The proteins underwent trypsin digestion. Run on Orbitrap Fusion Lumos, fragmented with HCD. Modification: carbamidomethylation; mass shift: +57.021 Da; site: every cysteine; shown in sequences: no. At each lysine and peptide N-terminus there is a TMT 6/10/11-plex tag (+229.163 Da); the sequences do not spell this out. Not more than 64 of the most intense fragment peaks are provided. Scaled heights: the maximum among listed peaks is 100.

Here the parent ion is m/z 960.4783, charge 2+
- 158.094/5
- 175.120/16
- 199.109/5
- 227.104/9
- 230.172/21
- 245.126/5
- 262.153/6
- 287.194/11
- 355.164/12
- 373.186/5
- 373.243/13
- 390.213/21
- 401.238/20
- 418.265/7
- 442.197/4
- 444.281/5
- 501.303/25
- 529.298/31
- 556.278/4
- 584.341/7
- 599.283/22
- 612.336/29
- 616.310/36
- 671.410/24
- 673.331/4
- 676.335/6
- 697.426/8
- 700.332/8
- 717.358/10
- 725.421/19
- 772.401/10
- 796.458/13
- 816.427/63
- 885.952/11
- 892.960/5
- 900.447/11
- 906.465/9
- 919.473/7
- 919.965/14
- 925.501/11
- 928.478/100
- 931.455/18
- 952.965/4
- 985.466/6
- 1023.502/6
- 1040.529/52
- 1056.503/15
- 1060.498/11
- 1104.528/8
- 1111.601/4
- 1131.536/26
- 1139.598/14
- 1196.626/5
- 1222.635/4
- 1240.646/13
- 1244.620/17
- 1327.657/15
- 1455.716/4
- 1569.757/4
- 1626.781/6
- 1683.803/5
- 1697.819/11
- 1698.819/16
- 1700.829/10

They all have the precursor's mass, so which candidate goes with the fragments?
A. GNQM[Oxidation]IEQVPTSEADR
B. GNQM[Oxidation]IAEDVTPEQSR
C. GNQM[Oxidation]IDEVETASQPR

Answer: B (GNQM[Oxidation]IAEDVTPEQSR). Matched b and y ions: 7 for A, 15 for B and 7 for C.

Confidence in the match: secure, 99%
Labelled peaks:
m/z 175.120: y1
m/z 262.153: y2
m/z 390.213: y3
m/z 616.310: y5
m/z 717.358: y6
m/z 816.427: y7
m/z 931.455: y8
m/z 1060.498: y9
m/z 1131.536: y10
m/z 1244.620: y11
m/z 287.194: b1
m/z 401.238: b2
m/z 529.298: b3
m/z 676.335: b4
m/z 1104.528: b8
m/z 158.094: y1-NH3
m/z 245.126: y2-NH3
m/z 373.186: y3-NH3
m/z 599.283: y5-NH3
m/z 700.332: y6-NH3
m/z 1327.657: y12-CH4SO
m/z 1455.716: y13-CH4SO
m/z 1569.757: y14-CH4SO
m/z 612.336: b4-CH4SO
m/z 725.421: b5-CH4SO
m/z 796.458: b6-CH4SO
m/z 925.501: b7-CH4SO
m/z 1040.529: b8-CH4SO
m/z 1139.598: b9-CH4SO
m/z 1240.646: b10-CH4SO
m/z 373.243: a2
m/z 501.303: a3
m/z 928.478: precursor-CH4SO++
m/z 199.109: int TP
m/z 227.104: int PE
m/z 355.164: int PEQ
m/z 442.197: int PEQS
m/z 230.172: tag ion